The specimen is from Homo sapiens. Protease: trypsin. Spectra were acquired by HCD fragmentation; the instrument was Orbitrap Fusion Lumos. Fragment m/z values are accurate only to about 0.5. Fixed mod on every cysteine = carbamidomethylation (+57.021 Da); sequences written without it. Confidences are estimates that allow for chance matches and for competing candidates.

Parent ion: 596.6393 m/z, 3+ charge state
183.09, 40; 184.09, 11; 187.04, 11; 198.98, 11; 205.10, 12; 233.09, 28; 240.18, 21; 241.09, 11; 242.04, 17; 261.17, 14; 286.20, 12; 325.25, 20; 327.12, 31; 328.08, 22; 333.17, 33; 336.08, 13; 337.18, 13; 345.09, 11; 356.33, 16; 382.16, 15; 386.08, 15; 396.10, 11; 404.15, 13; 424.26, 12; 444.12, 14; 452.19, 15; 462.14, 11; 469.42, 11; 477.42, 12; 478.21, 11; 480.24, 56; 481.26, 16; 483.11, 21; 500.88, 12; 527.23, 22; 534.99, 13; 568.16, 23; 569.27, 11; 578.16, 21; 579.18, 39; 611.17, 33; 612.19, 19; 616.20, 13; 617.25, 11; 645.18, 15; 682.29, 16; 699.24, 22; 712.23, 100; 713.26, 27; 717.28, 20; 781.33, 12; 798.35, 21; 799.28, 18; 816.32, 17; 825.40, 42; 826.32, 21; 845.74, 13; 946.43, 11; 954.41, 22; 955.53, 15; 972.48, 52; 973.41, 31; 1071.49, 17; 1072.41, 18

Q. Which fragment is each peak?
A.
333.17 y3
480.24 y4
611.17 y5
712.23 y6
825.40 y7
972.48 y8
1071.49 y9
242.04 b3
616.20 b6
816.32 b8
337.18 b4-H2O
452.19 b5-NH3
798.35 b8-H2O
717.28 b7 or y12^2
481.26 y4 isotope
713.26 y6 isotope
826.32 y7 isotope
973.41 y8 isotope

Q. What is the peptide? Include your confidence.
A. SGPINFTVFLTMFGEK [0.99]

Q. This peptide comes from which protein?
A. Myosin regulatory light chain 11 (MYL11, Q96A32), residues 75 to 90.

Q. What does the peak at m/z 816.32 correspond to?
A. m/z 816.32, ion b8, the first 8 residues (SGPINFTV), charge 1+.

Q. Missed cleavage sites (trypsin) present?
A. No site was missed.

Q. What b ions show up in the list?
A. b3, b6 and b8.